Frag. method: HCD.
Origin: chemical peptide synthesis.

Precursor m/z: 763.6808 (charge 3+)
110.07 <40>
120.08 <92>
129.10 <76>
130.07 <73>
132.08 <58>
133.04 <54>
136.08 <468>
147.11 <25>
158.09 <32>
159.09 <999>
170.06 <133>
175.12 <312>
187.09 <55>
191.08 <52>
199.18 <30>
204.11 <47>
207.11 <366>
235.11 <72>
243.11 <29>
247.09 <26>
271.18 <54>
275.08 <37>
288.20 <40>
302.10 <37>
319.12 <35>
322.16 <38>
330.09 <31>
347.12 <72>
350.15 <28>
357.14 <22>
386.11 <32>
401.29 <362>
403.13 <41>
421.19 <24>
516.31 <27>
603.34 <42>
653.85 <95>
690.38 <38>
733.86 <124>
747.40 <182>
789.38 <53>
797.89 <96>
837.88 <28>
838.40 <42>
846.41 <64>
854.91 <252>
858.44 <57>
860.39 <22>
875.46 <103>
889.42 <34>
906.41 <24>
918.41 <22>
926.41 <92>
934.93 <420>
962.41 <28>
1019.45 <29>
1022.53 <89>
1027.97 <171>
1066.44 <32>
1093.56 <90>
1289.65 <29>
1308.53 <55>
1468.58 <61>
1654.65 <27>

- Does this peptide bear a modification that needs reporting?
  The answer is yes: carbamidomethylation on C4 and carbamidomethylation on C7.

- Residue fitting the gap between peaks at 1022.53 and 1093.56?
  The gap comes to 71.03. The residue that fits is alanine (A), residue mass 71.04.

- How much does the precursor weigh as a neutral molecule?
  That works out to 2288.021 Da: (m/z − 1.00728) × 3.

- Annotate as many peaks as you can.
  * 175.12 = y1 +R
* 288.20 = y2 +I
* 401.29 = y3 +L
* 516.31 = y4 +D
* 690.38 = y6 +SS
* 747.40 = y7 +G
* 875.46 = y8 +Q
* 1022.53 = y9 +F
* 1093.56 = y10 +A
* 653.85 = y12²⁺ +GR
* 733.86 = y13²⁺ +C[Carbamidomethyl]
* 797.89 = y14²⁺ +Q
* 854.91 = y15²⁺ +N
* 934.93 = y16²⁺ +C[Carbamidomethyl]
* 1027.97 = y17²⁺ +W
* 235.11 = b2 +AY
* 421.19 = b3 +W
* 158.09 = y1-NH3
* 271.18 = y2-NH3
* 858.44 = y8-NH3
* 1289.65 = y12-NH3
* 789.38 = y14-NH3²⁺
* 846.41 = y15-NH3²⁺
* 926.41 = y16-NH3²⁺
* 1019.45 = y17-NH3²⁺
* 207.11 = a2
* 243.11 = int NQ
* 275.08 = int C[Carbamidomethyl]N
* 319.12 = int WC[Carbamidomethyl]-CO
* 322.16 = int YW-CO
* 347.12 = int WC[Carbamidomethyl]
* 350.15 = int YW
* 120.08 = immonium F
* 133.04 = immonium C(cam)
* 136.08 = immonium Y
* 159.09 = immonium W

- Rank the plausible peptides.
  AYWC[Carbamidomethyl]NQC[Carbamidomethyl]GRAFQGSSDLIR
Certainty: 99%